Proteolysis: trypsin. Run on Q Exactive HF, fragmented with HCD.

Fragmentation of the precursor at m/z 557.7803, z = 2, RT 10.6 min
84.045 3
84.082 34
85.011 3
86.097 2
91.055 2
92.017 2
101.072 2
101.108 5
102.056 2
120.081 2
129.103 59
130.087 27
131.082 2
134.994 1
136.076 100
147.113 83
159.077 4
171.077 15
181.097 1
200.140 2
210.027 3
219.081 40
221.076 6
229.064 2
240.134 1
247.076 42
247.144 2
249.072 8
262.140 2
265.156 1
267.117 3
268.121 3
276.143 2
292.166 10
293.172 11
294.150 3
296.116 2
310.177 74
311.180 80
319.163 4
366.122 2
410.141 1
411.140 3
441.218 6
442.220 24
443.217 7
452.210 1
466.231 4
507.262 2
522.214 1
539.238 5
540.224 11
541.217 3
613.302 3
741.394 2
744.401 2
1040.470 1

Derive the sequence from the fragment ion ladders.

The precursor's neutral mass is 1113.546 Da, given m/z 557.7803 and charge 2+.

We read the y series from the C-terminus, starting from water plus a proton (19.018):
y1 147.113: +128.095 = K
y2 262.140: +115.027 = D
y3 319.163: +57.023 = G
y4 466.231: +147.068 = F
y5 613.302: +147.071 = F
y6 741.394: +128.092 = K
Beyond the last y ion, up to the whole peptide (MH+): 373.16 = a gap that this step does not resolve

What the steps support is <373.16>KFFGDK; they leave the rest open.

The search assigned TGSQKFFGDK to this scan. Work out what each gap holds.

- TGSQ: calculated 373.160, observed 373.16
Total: 1113.545 Da calculated, 1113.546 Da from the precursor.

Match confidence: firm
Labelled peaks: 147.11 y1, 262.14 y2, 319.16 y3, 466.23 y4, 613.30 y5, 741.39 y6, 507.26 y9 2+, 159.08 b2, 129.10 y1-H2O, 130.09 y1-NH3, 131.08 a2, 84.05 imm Q-NH3, 84.08 imm K-NH3, 101.07 imm Q, 101.11 imm K, 120.08 imm F